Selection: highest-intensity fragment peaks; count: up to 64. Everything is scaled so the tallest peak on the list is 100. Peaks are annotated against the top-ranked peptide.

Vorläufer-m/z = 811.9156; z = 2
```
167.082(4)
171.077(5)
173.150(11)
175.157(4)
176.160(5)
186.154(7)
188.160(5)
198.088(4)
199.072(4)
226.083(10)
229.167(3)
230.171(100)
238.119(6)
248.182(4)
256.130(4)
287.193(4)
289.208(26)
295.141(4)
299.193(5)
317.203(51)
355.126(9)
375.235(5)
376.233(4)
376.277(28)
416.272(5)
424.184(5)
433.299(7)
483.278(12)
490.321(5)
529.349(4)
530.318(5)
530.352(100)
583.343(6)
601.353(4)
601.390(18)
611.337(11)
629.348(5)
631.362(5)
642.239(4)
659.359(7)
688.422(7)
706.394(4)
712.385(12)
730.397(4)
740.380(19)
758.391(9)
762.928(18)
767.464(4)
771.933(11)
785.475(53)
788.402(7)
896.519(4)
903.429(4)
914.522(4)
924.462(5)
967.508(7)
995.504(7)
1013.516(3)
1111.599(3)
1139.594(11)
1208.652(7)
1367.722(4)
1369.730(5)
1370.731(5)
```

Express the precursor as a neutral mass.
The expression (m/z − 1.00728) × 2 evaluates to 1621.817 Da.

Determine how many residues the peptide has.
The peptide has 11 residues.

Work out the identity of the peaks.
  376.277 y1
  433.299 y2
  530.352 y3
  601.390 y4
  688.422 y5
  785.475 y6
  914.522 y7
  317.203 b1
  416.272 y2-NH3
  767.464 y6-H2O
  1111.599 y9-H3PO4
  1208.652 y10-H3PO4
  483.278 b3-H3PO4
  611.337 b4-H3PO4
  740.380 b5-H3PO4
  924.462 b7-H3PO4
  995.504 b8-H3PO4
  289.208 a1
  762.928 precursor-H3PO4++
  238.119 int PSA-H2O
  256.130 int PSA
  230.171 tag ion

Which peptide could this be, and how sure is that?
[TMT6plex]-SPS[Phospho]QEPSAPGK[TMT6plex]
Confidence: 0.95

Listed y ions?
y1, y2, y3, y4, y5, y6 and y7.